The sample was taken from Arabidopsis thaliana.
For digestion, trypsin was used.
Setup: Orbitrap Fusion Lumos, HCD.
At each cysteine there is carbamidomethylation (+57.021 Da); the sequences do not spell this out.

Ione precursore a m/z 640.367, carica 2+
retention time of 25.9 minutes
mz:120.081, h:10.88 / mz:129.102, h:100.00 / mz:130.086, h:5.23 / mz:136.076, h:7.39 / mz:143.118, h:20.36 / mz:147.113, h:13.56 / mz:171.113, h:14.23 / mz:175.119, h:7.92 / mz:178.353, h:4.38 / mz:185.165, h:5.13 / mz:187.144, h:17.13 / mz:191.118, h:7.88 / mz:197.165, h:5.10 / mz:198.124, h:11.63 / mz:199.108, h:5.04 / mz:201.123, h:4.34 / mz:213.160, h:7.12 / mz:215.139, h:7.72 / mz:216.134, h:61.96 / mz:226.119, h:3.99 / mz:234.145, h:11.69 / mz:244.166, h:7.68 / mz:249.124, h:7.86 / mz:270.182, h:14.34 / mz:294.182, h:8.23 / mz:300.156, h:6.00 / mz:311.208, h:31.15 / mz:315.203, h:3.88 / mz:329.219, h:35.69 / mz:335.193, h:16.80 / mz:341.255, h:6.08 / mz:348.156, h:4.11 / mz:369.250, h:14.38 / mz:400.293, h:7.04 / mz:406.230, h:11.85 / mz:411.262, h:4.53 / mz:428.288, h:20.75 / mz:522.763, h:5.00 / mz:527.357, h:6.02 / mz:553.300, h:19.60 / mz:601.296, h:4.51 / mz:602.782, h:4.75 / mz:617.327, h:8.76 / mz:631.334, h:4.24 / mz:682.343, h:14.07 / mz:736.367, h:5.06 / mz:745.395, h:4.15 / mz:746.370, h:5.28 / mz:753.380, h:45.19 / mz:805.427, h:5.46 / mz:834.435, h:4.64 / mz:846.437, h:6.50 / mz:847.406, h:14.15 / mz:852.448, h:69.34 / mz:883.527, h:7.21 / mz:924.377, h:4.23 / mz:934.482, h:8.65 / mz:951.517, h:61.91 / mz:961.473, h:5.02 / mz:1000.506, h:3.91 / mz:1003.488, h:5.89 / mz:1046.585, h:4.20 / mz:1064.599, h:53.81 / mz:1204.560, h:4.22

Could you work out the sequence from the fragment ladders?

Precursor: m/z 640.367; charge: 2+; neutral mass: 1278.719 Da.

Starting from water plus a proton (19.018), the y series reads from the C-terminus:
y1 147.113: +128.095 = K
y2 234.145: +87.032 = S
y3 335.193: +101.048 = T
y4 406.230: +71.037 = A
y5 553.300: +147.070 = F
y6 682.343: +129.043 = E
y7 753.380: +71.037 = A
y8 852.448: +99.068 = V
y9 951.517: +99.069 = V
y10 1064.599: +113.082 = L/I
From the last y ion up to MH+: 215.13 = tentatively K + S, order unknown

From a start of one proton (1.007), the b ions read from the N-terminal end:
b2 216.134: +215.127 = tentatively K + S, order unknown
b3 329.219: +113.085 = L/I
b4 428.288: +99.069 = V
b5 527.357: +99.069 = V
b(n) 1046.585: +519.228 = an open gap
Final b -> MH+ less water: 215.13 = tentatively K + S, order unknown

Putting the steps together: [gap 215.127]LVVAEFATSK. This is not a full sequence. Read L as L or I.

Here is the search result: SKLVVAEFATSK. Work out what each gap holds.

SK weighs 215.127, for the gap of 215.127.
Its calculated mass is 1278.718 Da, and the precursor gives 1278.719.

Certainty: very strong
Fragment annotation:
120.081 → immonium F
129.102 → y1-H2O
130.086 → y1-NH3
143.118 → int VA-CO
147.113 → y1
171.113 → int VA
185.165 → int LV-CO
198.124 → b2-H2O
199.108 → b2-NH3
213.160 → int LV
216.134 → b2
234.145 → y2
270.182 → int VVA
300.156 → int VAE
311.208 → b3-H2O
329.219 → b3
335.193 → y3
341.255 → int KLV
348.156 → int AEF
400.293 → a4
406.230 → y4
411.262 → b4-NH3
428.288 → b4
527.357 → b5
553.300 → y5
682.343 → y6
753.380 → y7
834.435 → y8-H2O
852.448 → y8
934.482 → y9-NH3
951.517 → y9
1046.585 → b10
1064.599 → y10